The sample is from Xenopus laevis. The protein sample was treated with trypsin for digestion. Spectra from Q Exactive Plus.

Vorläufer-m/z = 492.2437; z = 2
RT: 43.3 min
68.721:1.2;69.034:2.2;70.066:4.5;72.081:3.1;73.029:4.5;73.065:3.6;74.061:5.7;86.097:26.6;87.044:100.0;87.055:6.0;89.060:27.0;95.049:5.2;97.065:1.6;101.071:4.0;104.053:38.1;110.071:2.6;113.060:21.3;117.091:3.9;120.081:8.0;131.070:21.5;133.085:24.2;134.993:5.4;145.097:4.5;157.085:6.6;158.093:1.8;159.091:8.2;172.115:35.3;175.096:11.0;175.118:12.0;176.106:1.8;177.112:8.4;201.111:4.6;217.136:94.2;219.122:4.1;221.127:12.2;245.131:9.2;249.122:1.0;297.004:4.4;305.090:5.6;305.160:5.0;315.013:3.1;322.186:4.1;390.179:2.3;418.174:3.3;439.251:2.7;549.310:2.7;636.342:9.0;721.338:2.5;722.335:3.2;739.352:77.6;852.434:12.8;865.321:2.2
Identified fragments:
  175.118 y1+
  322.186 y2+
  549.310 y4+
  636.342 y5+
  739.352 y6+
  852.434 y7+
  245.131 b2+
  158.093 y1-NH3+
  305.160 y2-NH3+
  721.338 y6-H2O+
  217.136 a2+
  305.090 CSN internal
  418.174 ICSN internal
  86.097 imm L/I
  87.055 imm N
  104.053 imm M
  120.081 imm F
ID: MICSNIFR (prob. 99%)
Modified residues: none
Theoretical neutral mass: 982.4728 Da
Precursor error: +0.0 ppm
Matched intensity: 47%
Cleavages seen: 6 of 7
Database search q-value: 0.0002
Neutral mass: 982.473 Da
Order not fixed by the main ion series: N5-I6